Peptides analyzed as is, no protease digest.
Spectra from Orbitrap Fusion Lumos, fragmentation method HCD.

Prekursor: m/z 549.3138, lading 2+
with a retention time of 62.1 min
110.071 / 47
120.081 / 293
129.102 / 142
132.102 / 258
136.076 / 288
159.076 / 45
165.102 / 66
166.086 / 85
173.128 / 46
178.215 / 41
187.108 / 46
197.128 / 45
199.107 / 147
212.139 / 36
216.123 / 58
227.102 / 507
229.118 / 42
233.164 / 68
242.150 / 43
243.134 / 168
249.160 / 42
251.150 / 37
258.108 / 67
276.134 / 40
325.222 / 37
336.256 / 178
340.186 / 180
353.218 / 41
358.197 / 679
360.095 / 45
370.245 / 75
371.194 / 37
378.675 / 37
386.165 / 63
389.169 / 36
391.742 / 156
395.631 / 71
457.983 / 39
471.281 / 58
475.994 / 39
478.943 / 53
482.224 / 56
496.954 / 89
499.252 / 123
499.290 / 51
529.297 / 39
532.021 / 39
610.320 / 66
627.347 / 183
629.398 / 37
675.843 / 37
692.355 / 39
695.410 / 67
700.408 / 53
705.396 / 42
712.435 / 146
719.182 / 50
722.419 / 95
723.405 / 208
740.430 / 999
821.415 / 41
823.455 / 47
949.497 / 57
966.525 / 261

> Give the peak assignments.
y1 +L 132.10
y3 +PE 358.20
y4 +L 471.28
b3 +KLQ 370.25
b4 +E 499.29
b5 +Q 627.35
b6 +L 740.43
b8 +PE 966.53
y2-H2O 243.13
y3-H2O 340.19
b3-NH3 353.22
b5-NH3 610.32
b6-H2O 722.42
b6-NH3 723.41
b8-NH3 949.50
a6 712.44
int. PE-CO 199.11
int. PE 227.10
int. LQ 242.15
int. QE 258.11
int. LQE 371.19
int. QEQ 386.17
int. LQEQ 499.25

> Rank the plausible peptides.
{"KLQEQLPEL": 0.99}